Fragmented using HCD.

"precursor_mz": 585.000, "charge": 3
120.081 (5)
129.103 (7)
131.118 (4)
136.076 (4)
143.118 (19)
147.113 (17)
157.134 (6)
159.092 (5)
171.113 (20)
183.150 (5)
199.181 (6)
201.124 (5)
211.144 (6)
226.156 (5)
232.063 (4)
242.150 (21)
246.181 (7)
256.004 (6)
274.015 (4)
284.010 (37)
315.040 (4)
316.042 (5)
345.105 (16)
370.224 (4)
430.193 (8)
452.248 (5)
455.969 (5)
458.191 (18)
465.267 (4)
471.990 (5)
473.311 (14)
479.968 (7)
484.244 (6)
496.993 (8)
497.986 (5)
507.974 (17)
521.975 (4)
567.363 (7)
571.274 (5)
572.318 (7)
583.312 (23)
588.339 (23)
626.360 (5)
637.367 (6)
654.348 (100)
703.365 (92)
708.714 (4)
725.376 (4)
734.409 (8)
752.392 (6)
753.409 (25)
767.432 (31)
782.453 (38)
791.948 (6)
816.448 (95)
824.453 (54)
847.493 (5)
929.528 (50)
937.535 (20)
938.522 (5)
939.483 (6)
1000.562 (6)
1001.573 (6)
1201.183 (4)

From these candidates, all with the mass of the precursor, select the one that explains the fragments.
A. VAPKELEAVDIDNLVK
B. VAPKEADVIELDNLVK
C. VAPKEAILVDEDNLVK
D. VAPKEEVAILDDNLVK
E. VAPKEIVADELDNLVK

Answer: D

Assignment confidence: near certain
Ions assigned: 654.348 (b(6)) | 816.448 (y(7)) | 703.365 (y(6)) | 824.453 (b(8)) | 929.528 (y(8)) | 753.409 (b(7)) | 588.339 (y(5)) | 583.312 (int(PKEEV)) | 937.535 (b(9)) | 171.113 (b(2)) | 143.118 (a(2)) | 458.191 (int(LDDN)) | 147.113 (y(1)) | 345.105 (int(DDN)) | 473.311 (y(4)) | 734.409 (y(13)-H2O 2+) | 246.181 (y(2)) | 129.103 (y(1)-H2O) | 484.244 (int(PKEE)) | 1001.573 (y(9) 13C) | 1000.562 (y(9)) | 791.948 (y(14) 2+) | 226.156 (int(PK)) | 465.267 (y(8) 2+)